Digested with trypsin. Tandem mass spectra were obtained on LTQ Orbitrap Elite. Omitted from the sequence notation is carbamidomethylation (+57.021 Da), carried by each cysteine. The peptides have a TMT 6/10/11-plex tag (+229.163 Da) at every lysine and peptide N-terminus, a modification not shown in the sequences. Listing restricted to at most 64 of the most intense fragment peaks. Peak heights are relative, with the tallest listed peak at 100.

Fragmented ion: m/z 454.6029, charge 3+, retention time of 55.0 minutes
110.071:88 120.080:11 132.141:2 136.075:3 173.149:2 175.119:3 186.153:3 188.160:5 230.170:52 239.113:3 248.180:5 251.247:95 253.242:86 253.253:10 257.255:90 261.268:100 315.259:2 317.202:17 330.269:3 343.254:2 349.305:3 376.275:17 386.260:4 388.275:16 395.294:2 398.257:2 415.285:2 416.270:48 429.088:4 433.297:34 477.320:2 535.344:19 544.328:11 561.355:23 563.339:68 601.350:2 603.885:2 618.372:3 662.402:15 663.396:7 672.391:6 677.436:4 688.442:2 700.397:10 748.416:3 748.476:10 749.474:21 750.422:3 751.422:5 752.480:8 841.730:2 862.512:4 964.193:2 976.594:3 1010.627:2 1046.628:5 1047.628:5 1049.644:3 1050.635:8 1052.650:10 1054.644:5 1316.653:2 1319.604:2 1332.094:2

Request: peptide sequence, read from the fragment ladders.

The precursor's neutral mass is 1360.787 Da, given m/z 454.6029 and charge 3+.

y ladder as read from the C-terminus, with water plus a proton (19.018) as the base:
y1 376.275: +357.257 = K(+229.16)
y2 433.297: +57.022 = G
y3 561.355: +128.058 = Q
y4 662.402: +101.047 = T
Beyond the last y ion, up to the whole peptide (MH+): 699.39 = unidentified residues

b series read N-terminus first; origin at a proton (1.007):
b1 317.202: +316.195 = S with the terminal +229.16
b2 416.270: +99.068 = V
b3 563.339: +147.069 = F
b4 700.397: +137.058 = H

Matched to SVFHTQGK, 1360.787 Da calc.

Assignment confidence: confident, 99%
Assigned peaks: 110.071: H immonium | 563.339: b3 | 230.170: cleaved tag | 416.270: b2 | 433.297: y2 | 561.355: y3 | 535.344: a3 | 376.275: y1 | 317.202: b1 | 388.275: a2 | 662.402: y4 | 120.080: F immonium | 544.328: y3-NH3 | 700.397: b4 | 398.257: b2-H2O | 415.285: y2-H2O